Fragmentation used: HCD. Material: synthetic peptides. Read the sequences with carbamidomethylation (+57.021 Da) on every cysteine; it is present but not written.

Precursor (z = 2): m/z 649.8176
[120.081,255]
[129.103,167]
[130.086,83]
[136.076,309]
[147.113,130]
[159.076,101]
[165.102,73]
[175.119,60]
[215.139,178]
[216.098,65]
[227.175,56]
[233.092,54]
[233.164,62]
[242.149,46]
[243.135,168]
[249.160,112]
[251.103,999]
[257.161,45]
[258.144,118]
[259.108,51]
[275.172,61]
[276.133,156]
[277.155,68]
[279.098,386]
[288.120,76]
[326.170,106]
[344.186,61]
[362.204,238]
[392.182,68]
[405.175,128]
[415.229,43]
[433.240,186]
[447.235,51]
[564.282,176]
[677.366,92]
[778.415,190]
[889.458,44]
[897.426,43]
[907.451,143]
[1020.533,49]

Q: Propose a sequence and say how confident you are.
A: DYLETLMASQK
Chance of being right: 99%
Could also be: n/a

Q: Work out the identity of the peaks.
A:
  129.103 y1-H2O
  130.086 y1-NH3
  136.076 immonium Y
  147.113 y1
  159.076 internal AS
  215.139 internal TL
  216.098 internal SQ
  243.135 internal LE
  249.160 internal YL-CO
  251.103 a2
  257.161 y2-H2O
  258.144 y2-NH3
  275.172 y2
  277.155 internal YL
  279.098 b2
  362.204 y3
  392.182 b3
  415.229 y4-H2O
  433.240 y4
  564.282 y5
  677.366 y6
  778.415 y7
  907.451 y8
  1020.533 y9

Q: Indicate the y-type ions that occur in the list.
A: y1, y2, y3, y4, y5, y6, y7, y8 and y9.

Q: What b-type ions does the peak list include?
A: b2 and b3.

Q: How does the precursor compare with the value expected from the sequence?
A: m/z (calc) = 649.8185; error = -1.4 ppm.

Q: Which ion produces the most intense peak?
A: Ion: a2. m/z: 251.103. Corresponds to the first 2 residues (DY), charge 1+, minus CO.